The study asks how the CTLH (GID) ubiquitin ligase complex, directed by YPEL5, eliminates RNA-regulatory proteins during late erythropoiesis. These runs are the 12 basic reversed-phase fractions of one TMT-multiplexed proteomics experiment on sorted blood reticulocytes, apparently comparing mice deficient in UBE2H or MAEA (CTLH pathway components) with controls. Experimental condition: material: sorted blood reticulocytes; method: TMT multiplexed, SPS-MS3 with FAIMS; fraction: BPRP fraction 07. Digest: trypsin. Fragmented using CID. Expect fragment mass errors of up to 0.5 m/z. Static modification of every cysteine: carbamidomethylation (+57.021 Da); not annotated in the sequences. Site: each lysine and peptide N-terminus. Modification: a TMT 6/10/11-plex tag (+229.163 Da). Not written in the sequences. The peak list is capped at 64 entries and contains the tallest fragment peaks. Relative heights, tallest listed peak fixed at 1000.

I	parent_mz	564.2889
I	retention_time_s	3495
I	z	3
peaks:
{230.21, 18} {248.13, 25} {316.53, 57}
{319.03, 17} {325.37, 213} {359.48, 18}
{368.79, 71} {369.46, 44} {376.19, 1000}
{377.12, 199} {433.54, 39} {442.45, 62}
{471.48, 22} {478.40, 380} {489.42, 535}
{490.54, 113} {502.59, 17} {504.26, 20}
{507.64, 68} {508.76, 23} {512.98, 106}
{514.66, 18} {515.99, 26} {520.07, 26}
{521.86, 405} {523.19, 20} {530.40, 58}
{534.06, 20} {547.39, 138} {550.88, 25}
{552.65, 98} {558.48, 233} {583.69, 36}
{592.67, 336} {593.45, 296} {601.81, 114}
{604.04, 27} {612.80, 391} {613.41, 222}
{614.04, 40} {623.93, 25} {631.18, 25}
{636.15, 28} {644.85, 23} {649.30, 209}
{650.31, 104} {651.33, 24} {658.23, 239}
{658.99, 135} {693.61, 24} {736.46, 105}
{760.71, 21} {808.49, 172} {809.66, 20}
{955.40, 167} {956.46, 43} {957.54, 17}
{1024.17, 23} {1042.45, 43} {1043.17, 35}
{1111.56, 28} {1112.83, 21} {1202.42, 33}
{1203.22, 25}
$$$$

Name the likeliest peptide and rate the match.
SDGFGDFSCLK
Conf.: confident

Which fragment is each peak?
325.37  y3²⁺
368.79  y4²⁺
376.19  y1
377.12  y1 isotope
442.45  y5²⁺
478.40  b7²⁺
489.42  y2
490.54  y2 isotope
512.98  b8-H2O²⁺
521.86  b8²⁺
558.48  p-H2O³⁺
592.67  b9-H2O²⁺ or y8-H2O²⁺
601.81  y8²⁺ or b9²⁺
649.30  y3
650.31  y3 isotope
658.23  b10²⁺
736.46  y4
808.49  b6
809.66  b6 isotope
955.40  b7
956.46  b7 isotope
1042.45  b8